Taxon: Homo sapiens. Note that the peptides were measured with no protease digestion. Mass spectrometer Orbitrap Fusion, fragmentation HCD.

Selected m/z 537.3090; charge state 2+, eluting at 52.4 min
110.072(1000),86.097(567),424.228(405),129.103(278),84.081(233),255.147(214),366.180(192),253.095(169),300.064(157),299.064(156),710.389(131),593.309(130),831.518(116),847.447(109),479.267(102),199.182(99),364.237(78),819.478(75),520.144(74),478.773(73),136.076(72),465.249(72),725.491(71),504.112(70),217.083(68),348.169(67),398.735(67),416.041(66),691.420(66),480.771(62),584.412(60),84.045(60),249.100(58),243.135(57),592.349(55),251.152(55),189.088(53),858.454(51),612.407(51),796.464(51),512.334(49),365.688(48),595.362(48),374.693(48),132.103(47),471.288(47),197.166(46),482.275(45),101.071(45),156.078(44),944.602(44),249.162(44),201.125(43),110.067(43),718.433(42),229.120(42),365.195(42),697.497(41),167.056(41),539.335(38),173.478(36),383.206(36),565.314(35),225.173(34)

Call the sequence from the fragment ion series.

For precursor m/z 537.3090 and charge 2+: neutral mass 1072.603 Da.

The y-ion series, read from the C-terminus, with a start of 19.018 (water plus a proton):
y2 255.147: +236.129 = a gap consistent with H + V
y3 383.206: +128.059 = Q
y4 482.275: +99.069 = V
y5 595.362: +113.087 = L/I
y6 710.389: +115.027 = D
y7 847.447: +137.058 = H
Taking the last y ion from MH+ leaves 226.16 = possibly L/I + L/I

The b series is read from the N-terminus and starts from a proton (1.007):
b 364.237: +363.230 = residues left unassigned
b 479.267: +115.030 = D
b 592.349: +113.082 = L/I
b 691.420: +99.071 = V
b 819.478: +128.058 = Q
Gap between the last b ion and the whole peptide (MH+, less water): 236.12 = a gap consistent with H + V

The steps fix [gap 226.16]HDLVQ[gap 236.129], where a mass stands for residues that they leave open. L is written for L/I.

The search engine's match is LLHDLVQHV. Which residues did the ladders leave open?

The gap of 226.16 is LL, calculated 226.168.
The gap of 236.129 is HV, calculated 236.127.
Total: 1072.603 Da calculated, 1072.603 Da from the precursor.

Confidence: almost certain
Fragment ions: 255.147 [y2+] | 383.206 [y3+] | 482.275 [y4+] | 595.362 [y5+] | 710.389 [y6+] | 847.447 [y7+] | 424.228 [y7++] | 480.771 [y8++] | 364.237 [b3+] | 479.267 [b4+] | 592.349 [b5+] | 691.420 [b6+] | 819.478 [b7+] | 478.773 [b8++] | 365.195 [y3-H2O+] | 366.180 [y3-NH3+] | 465.249 [y4-NH3+] | 199.182 [a2+] | 201.125 [int. DL-CO] | 229.120 [int. DL] | 251.152 [int. LH] | 253.095 [int. HD] | 84.045 [imm(Q-NH3)] | 86.097 [imm(L/I)] | 101.071 [imm(Q)] | 110.072 [imm(H)]